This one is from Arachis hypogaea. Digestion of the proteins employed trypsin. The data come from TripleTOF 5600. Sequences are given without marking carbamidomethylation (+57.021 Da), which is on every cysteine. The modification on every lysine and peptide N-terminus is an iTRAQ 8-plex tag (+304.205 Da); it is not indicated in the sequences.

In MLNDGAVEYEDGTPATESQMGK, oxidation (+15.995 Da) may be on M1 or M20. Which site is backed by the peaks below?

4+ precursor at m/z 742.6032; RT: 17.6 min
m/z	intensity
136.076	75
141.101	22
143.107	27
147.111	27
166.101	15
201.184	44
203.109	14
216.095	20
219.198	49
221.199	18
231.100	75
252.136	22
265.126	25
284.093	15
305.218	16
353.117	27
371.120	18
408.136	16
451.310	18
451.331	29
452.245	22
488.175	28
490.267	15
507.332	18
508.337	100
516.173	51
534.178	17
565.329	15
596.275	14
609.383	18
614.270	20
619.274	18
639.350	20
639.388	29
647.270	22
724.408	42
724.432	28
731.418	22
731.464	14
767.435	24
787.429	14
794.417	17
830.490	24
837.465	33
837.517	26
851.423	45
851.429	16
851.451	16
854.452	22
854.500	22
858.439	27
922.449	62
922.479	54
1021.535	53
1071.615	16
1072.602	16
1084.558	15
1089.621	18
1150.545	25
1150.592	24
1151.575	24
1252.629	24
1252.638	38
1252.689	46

M[+15.9949]LNDGAVEYEDGTPATESQMGK, modified at M1. Looking at b5 at 851.423, b6 at 922.449 and b7 at 1021.535, the match is with M1, not with M20.

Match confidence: 0.99
What each peak is: Y immonium (136.076), internal YED (408.136), y1 (451.310), b1 (452.245), y2 (508.337), b2 (565.329), y3 (639.388), y4 (767.435), b4 (794.417), b5 (851.423), b6 (922.449), b7 (1021.535), y7 (1084.558), b8 (1150.592), y9 (1252.638)